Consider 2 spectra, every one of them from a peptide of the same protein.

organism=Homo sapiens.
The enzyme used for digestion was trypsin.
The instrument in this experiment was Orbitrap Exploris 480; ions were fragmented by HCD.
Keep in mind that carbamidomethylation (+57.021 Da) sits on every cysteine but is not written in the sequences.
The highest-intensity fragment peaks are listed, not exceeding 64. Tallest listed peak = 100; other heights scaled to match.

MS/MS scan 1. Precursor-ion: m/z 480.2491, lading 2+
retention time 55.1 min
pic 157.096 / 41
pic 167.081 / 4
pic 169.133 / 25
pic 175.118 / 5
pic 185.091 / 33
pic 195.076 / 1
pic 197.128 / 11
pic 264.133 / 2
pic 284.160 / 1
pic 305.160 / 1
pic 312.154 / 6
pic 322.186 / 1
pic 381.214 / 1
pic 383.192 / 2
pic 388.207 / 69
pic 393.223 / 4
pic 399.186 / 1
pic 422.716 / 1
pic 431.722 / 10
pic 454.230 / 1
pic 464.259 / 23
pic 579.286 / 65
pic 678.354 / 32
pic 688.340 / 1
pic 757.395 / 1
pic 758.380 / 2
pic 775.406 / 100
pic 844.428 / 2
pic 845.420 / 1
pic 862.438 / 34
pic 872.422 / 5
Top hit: PSPVDAAFR [firm]
Matched peaks: y7+ at 775.406, y7++ at 388.207, y5+ at 579.286, a2+ at 157.096, y8+ at 862.438, b2+ at 185.091, y6+ at 678.354, internal PV-CO at 169.133, y4+ at 464.259, internal PV at 197.128, y8++ at 431.722, internal PVD at 312.154, y1+ at 175.118, b2-H2O+ at 167.081, y3+ at 393.223, b3-H2O+ at 264.133, y8-H2O+ at 844.428, y7-NH3+ at 758.380, internal PVDA at 383.192, y2+ at 322.186, y2-NH3+ at 305.160, internal PVDAA at 454.230, internal SPVD at 399.186, y8-H2O++ at 422.716, internal SPV at 284.160, y7-H2O+ at 757.395, b4+ at 381.214

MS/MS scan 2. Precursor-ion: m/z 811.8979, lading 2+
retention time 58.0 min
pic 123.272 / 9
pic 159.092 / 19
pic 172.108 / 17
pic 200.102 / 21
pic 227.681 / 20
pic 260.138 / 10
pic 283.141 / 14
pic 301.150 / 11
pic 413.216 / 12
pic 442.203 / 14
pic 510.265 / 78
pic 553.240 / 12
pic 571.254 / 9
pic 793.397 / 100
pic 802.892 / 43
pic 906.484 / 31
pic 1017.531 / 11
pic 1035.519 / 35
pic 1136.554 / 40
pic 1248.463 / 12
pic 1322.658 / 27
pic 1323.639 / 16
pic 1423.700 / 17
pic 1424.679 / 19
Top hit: QATWTELPWPHEK [firm]
Matched peaks: y6+ at 793.397, y4+ at 510.265, precursor-H2O++ at 802.892, y9+ at 1136.554, y8+ at 1035.519, y7+ at 906.484, y10+ at 1322.658, b2+ at 200.102, W immonium at 159.092, y11+ at 1423.700, a2+ at 172.108, b3-H2O+ at 283.141, y3+ at 413.216, y8-H2O+ at 1017.531, b3+ at 301.150, b5-NH3+ at 571.254

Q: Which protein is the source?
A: Hemopexin (HPX, P02790).

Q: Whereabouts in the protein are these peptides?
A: PSPVDAAFR (94-102), QATWTELPWPHEK (390-402).

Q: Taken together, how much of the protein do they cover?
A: Of the 462 residues in the protein, the peptides cover 22, or 5%.